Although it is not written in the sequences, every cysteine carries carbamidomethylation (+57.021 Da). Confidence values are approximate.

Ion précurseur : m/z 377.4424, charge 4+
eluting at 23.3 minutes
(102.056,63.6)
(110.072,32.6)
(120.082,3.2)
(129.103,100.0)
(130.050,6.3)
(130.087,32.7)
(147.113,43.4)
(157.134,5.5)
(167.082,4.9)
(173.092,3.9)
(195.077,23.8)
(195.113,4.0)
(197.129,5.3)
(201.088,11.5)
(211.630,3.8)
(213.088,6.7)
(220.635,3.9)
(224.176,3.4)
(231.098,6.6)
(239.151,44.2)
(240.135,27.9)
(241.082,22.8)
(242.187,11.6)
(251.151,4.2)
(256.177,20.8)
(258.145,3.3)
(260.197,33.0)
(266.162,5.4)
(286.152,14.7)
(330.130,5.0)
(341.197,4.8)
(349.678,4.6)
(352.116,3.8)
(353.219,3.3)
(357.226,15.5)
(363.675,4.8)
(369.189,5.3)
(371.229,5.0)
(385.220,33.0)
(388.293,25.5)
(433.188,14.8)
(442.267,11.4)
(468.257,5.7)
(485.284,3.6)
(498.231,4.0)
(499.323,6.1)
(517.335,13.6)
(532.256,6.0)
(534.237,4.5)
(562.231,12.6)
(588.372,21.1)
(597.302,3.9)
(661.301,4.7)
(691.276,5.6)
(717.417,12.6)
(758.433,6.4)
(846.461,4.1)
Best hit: VREM(ox)EEEAEKLK (0.99)
Molecular formula: C62H107N17O24S; Explained intensity: 69%; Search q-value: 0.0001; Stretches of unproven order: V1-R2
Ion assignments:
(102.056,63.6) immonium E
(110.072,32.6) unknown
(120.082,3.2) unknown
(129.103,100.0) y1-18
(130.050,6.3) unknown
(130.087,32.7) y1-17
(147.113,43.4) y1
(157.134,5.5) unknown
(167.082,4.9) unknown
(173.092,3.9) unknown
(195.077,23.8) unknown
(195.113,4.0) unknown
(197.129,5.3) unknown
(201.088,11.5) unknown
(211.630,3.8) unknown
(213.088,6.7) unknown
(220.635,3.9) unknown
(224.176,3.4) unknown
(231.098,6.6) unknown
(239.151,44.2) b2-17
(240.135,27.9) unknown
(241.082,22.8) unknown
(242.187,11.6) y2-18
(251.151,4.2) unknown
(256.177,20.8) b2
(258.145,3.3) unknown
(260.197,33.0) y2
(266.162,5.4) unknown
(286.152,14.7) unknown
(330.130,5.0) int EEA
(341.197,4.8) unknown
(349.678,4.6) unknown
(352.116,3.8) unknown
(353.219,3.3) int EKL-18
(357.226,15.5) a3
(363.675,4.8) unknown
(369.189,5.3) unknown
(371.229,5.0) int EKL
(385.220,33.0) b3
(388.293,25.5) y3
(433.188,14.8) int REM(ox)
(442.267,11.4) int AEKL
(468.257,5.7) b4-64
(485.284,3.6) unknown
(498.231,4.0) unknown
(499.323,6.1) y4-18
(517.335,13.6) y4
(532.256,6.0) b4
(534.237,4.5) unknown
(562.231,12.6) int REM(ox)E
(588.372,21.1) y5
(597.302,3.9) b5-64
(661.301,4.7) b5
(691.276,5.6) unknown
(717.417,12.6) y6
(758.433,6.4) unknown
(846.461,4.1) y7

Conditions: Enzyme: trypsin. Fragmentation was carried out by HCD.